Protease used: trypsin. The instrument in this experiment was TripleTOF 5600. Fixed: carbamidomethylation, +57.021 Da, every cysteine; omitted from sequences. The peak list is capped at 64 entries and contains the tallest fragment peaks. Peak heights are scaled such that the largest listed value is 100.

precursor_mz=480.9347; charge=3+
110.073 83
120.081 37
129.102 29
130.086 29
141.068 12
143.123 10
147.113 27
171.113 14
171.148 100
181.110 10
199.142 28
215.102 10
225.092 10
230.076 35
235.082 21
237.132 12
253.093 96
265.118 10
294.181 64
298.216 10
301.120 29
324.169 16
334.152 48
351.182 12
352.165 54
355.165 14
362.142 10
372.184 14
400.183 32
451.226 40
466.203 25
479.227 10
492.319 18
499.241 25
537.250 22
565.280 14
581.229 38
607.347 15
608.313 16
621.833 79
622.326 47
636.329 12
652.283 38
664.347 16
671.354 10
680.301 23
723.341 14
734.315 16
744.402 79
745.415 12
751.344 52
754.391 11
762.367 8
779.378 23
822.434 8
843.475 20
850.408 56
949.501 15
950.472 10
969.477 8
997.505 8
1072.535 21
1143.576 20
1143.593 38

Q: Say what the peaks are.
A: {"147.113": "y1", "294.181": "y2", "492.319": "y4", "607.347": "y5", "744.402": "y6", "843.475": "y7", "1072.535": "y9", "1143.576": "y10", "621.833": "y11++", "671.354": "y12++", "199.142": "b2", "298.216": "b3", "129.102": "y1-H2O", "130.086": "y1-NH3", "171.148": "a2", "352.165": "int VHD", "400.183": "int VADN", "466.203": "int DNVH", "110.073": "imm(H)", "120.081": "imm(F)"}

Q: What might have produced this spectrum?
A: VVVADNVHDVVFK
Posterior probability: 99%

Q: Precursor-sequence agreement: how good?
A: theoretical_mz=480.9330; error=+3.5 ppm.